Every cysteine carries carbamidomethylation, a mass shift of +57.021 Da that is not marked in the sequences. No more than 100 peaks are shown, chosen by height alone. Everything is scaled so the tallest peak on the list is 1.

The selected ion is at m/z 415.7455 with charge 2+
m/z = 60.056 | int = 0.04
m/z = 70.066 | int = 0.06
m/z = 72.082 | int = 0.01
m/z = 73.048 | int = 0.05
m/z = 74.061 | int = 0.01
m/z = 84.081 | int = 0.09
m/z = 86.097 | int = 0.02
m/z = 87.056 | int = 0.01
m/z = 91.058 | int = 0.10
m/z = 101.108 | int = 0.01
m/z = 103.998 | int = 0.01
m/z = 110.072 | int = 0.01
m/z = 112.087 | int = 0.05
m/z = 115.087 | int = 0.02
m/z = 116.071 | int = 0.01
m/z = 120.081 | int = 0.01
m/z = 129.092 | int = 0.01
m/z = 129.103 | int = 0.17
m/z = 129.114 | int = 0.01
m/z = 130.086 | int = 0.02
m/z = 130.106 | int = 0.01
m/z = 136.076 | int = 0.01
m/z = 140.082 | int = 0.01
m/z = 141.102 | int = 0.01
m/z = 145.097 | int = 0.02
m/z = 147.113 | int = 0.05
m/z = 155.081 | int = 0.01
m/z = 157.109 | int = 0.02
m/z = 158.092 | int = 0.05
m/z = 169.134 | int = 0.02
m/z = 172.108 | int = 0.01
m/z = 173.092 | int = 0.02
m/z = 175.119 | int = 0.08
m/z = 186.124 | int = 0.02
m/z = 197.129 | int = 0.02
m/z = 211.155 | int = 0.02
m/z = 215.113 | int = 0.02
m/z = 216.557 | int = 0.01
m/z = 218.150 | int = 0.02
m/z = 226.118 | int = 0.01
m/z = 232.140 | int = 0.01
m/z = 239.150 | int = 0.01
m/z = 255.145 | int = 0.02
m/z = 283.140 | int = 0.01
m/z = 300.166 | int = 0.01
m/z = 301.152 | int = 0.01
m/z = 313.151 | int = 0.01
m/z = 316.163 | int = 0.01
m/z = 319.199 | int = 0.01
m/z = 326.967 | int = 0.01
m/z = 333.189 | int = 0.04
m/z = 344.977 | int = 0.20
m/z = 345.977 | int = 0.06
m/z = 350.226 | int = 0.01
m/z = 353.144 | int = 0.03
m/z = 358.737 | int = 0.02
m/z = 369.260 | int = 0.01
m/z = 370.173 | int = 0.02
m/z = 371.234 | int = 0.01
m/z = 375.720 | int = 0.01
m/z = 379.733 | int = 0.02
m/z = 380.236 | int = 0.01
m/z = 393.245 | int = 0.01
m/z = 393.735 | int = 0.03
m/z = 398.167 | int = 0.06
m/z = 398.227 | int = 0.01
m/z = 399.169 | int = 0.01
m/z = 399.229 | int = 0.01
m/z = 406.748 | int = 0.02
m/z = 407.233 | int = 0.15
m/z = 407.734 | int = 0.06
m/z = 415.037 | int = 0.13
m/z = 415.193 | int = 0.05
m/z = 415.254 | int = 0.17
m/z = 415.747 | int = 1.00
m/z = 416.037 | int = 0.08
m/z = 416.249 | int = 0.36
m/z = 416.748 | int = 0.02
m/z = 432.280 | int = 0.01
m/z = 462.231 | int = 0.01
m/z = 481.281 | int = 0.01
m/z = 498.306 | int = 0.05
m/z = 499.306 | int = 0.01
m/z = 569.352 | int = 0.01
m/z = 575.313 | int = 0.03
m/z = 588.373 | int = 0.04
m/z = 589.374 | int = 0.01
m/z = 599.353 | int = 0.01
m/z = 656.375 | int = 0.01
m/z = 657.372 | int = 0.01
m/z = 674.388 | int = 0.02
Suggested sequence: RVLETGR (confidence 0.99)
Precursor mass error: -0.7 ppm
Matched intensity: 52%
Bond coverage: 6 of 6
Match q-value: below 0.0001
Protein: 4-diphosphocytidyl-2-C-methyl-D-erythritol kinase (ispE, Q0RCC7)
Residues: 284-290
Peak labels: y(1) (175.12); y(2) (232.14); y(3) (333.19); y(4) (462.23); y(5) (575.31); y(6) (674.39); b(3) (369.26); b(4) (498.31); b(5) (599.35); b(6) (656.38); y(1)-18 (157.11); y(1)-17 (158.09); y(2)-17 (215.11); y(3)-17 (316.16); b(2)-17 (239.15); b(4)-17 (481.28); a(1) (129.11); prec-18^2+ (406.75); prec-17^2+ (407.23); prec^2+ (415.75); Imm-V (72.08); Imm-T (74.06); Imm-L/I (86.10); Imm-R-17 (112.09); prec-17^2+ M+1 (407.73); prec^2+ M+1 (416.25); prec^2+ M+2 (416.75); b(4) M+1 (499.31)

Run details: Biological source: Frankia alni ACN14a. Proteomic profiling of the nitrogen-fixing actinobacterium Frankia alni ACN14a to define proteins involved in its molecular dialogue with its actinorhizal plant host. Sample details: strain: ACN14a. The peptides come from proteins digested with trypsin. Note that the instrument was Q Exactive.